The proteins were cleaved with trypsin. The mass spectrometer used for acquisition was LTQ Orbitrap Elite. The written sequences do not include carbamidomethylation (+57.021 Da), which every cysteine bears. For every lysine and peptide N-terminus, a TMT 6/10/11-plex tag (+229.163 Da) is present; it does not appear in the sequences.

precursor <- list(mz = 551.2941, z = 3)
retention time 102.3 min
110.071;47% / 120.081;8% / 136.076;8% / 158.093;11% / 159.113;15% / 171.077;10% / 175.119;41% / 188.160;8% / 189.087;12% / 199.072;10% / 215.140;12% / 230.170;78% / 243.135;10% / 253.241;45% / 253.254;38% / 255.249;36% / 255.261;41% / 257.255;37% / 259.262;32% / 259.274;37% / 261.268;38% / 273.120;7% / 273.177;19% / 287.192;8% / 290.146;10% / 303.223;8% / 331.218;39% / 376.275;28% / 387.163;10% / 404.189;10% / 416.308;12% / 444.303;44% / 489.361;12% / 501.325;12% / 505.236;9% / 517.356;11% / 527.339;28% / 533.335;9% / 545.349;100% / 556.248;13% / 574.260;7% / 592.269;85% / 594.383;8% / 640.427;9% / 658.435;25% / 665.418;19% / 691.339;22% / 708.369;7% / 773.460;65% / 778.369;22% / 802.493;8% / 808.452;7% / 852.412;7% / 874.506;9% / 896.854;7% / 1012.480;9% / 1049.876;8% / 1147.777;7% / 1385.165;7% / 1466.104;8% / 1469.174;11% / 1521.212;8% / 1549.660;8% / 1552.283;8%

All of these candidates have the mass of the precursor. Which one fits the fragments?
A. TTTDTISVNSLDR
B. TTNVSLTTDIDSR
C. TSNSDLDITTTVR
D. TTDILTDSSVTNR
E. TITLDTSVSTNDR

E: TITLDTSVSTNDR. Count the b and y ions that match: 3 for A, 3 for B, 2 for C, 5 for D and 13 for E.

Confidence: almost certain
Peak annotations: 158.093 -> y1-NH3, 171.077 -> internal-TS-H2O, 175.119 -> y1, 189.087 -> internal-TS, 215.140 -> internal-IT, 230.170 -> cleaved tag, 273.120 -> y2-NH3, 290.146 -> y2, 303.223 -> a1, 331.218 -> b1, 387.163 -> y3-NH3, 404.189 -> y3, 416.308 -> a2, 444.303 -> b2, 505.236 -> y4, 517.356 -> a3, 527.339 -> b3-H2O, 545.349 -> b3, 574.260 -> y5-H2O, 592.269 -> y5, 640.427 -> b4-H2O, 658.435 -> b4, 691.339 -> y6, 773.460 -> b5, 778.369 -> y7, 874.506 -> b6